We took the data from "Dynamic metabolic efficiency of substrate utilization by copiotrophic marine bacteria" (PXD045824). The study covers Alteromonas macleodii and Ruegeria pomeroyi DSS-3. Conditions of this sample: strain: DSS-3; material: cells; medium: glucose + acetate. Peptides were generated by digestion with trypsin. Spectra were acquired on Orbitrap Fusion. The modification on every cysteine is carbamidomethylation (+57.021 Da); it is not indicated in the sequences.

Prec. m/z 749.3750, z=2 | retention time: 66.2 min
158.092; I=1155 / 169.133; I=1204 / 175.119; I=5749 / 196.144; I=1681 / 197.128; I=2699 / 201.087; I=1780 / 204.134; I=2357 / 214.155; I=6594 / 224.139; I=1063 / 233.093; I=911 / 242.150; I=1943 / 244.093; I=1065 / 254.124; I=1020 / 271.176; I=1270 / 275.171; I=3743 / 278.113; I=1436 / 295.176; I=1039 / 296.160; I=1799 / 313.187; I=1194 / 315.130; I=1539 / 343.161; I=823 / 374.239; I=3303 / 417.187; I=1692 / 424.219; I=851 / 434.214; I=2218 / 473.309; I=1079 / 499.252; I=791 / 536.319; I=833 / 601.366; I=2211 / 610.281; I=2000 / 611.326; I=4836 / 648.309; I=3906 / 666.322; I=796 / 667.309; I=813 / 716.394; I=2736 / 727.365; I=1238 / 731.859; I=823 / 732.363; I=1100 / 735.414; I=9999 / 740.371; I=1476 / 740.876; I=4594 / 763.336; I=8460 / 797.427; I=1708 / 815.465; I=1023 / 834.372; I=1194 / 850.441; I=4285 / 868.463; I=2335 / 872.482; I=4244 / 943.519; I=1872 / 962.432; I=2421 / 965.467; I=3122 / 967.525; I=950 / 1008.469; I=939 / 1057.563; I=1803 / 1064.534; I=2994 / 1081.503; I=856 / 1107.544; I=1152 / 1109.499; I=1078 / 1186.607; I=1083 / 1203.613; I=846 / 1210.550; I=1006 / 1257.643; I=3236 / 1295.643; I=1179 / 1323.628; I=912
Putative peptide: YNRVDDAQFTLR
Match probability: 0.99
Could also be: nothing close
Elemental formula: C65H100N20O21
Explained intensity: 43%
Bond coverage: 10 of 11
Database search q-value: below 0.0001
Source protein: Oligopeptide/dipeptide uptake family ABC transporter, periplasmic substrate-binding protein (yejA, Q5LMM6)
Order taken from the database: Y1-N2
Ions assigned:
735.414 → y6
763.336 → b6
175.119 → y1
850.441 → y7
648.309 → b5
965.467 → y8
1064.534 → y9
962.432 → b8
434.214 → b3
417.187 → b3-17
315.130 → int. DAQ
740.371 → p-18^2
278.113 → b2
271.176 → y2-17
834.372 → b7
1295.643 → a11
158.092 → y1-17
1109.499 → b9
1210.550 → b10
1323.628 → b11
1081.503 → a9
1203.613 → y10-17
536.319 → y4
Likely interfering peptide: QIAENAGVDGAVVAGK/2 at m/z 749.89, with y2 204.134, b2 242.150, y3 275.171, b3 313.187, y4 374.239, y5 473.309, y7 601.366, y8 716.394, y9 815.465, y10 872.482, y11 943.519, y12 1057.563, y13 1186.607, y14 1257.643